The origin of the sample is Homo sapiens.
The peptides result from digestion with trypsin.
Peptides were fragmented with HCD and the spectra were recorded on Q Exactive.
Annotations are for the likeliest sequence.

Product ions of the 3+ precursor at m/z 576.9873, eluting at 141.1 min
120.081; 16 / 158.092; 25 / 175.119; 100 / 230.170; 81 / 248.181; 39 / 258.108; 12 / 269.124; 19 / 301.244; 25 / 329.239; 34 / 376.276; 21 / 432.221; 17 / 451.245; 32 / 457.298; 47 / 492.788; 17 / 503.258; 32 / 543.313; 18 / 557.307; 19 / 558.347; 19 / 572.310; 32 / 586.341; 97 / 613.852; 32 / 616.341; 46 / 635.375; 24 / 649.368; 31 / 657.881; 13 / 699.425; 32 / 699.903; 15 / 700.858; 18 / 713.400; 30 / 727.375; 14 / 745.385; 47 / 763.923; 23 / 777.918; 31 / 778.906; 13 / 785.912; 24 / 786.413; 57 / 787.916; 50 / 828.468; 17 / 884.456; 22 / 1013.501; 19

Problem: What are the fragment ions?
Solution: 175.119 y1 +R | 432.221 y3 +QE | 503.258 y4 +A | 616.341 y5 +L | 745.385 y6 +E | 451.245 y7(2+) +R | 572.310 y9(2+) +LE | 700.858 y11(2+) +QE | 329.239 b1 +(+229.16)-V | 457.298 b2 +Q | 586.341 b3 +E | 699.425 b4 +L | 828.468 b5 +E | 492.788 b6(2+) +R | 557.307 b7(2+) +E | 613.852 b8(2+) +L | 649.368 b9(2+) +A | 713.400 b10(2+) +Q | 777.918 b11(2+) +E | 158.092 y1-17 | 727.375 y6-18 | 884.456 y7-17 | 1013.501 y8-17 | 301.244 a1 | 558.347 a3 | 258.108 int QE | 230.170 tag ion

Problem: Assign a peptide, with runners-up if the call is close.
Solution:
1. (+229.16)-VQELERELAQER (near certain)

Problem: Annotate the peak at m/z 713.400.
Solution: m/z: 713.400 | Ion: b10(2+) | Description: the first 10 residues (VQELERELAQ), charge 2+

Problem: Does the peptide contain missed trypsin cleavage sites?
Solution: The sequence shows 1: after R6.

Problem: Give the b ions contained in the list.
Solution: b1, b2, b3, b4, b5, b6, b7, b8, b9, b10 and b11.

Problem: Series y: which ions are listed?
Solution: y1, y3, y4, y5, y6, y7, y9 and y11.